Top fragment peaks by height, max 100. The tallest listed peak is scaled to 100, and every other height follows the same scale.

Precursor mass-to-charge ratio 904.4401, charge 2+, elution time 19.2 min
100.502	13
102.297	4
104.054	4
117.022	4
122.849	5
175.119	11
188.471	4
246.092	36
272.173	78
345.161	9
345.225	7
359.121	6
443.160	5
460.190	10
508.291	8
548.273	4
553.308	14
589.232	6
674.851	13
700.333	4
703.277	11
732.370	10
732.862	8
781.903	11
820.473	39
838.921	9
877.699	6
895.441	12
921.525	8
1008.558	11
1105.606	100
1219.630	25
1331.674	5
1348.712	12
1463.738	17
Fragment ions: [(175.12, "y1"), (345.23, "y3"), (508.29, "y4"), (820.47, "y7"), (921.53, "y8"), (1008.56, "y9"), (1105.61, "y10"), (553.31, "y10++"), (1348.71, "y12"), (674.85, "y12++"), (1463.74, "y13"), (732.37, "y13++"), (781.90, "y14++"), (838.92, "y15++"), (246.09, "b2"), (345.16, "b3"), (460.19, "b4"), (589.23, "b5"), (703.28, "b6"), (1331.67, "y12-NH3"), (443.16, "b4-NH3"), (895.44, "p-H2O++"), (359.12, "internal DEN"), (104.05, "imm. M")]
Rank 1: MNVDENPSTPSKYGIR
Confidence: high
Elemental formula: C76H122N22O27S; Precursor mass error: +4.8 ppm; Share of listed intensity explained: 71%; Cleavages seen: 12 of 15; Source protein: Thioredoxin (trxA, A0A4P6HNJ5); Neutral mass: 1806.866 Da; Order not shown by the fragments: P10-K12, G14-I15

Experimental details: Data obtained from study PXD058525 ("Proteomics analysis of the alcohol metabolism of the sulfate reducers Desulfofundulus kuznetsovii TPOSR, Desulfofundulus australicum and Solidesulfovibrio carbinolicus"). Mid-exponential cells pelleted, sonicated, reduced (DTT), urea-denatured, acrylamide-alkylated, protein aggregation capture on magnetic beads, on-bead trypsin digestion, C8 cleanup; label-free nLC-MS/MS on Orbitrap Exploris 480. Sample conditions: material: cells; genotype: wild type; treatment: electron donor: methanol; dose: 20 mM; medium: sulfate basal medium with cobalt and vitamin B12; time: mid-exponential phase. Protease for the digest: trypsin. Instrument = Orbitrap Exploris 480; fragmentation = HCD.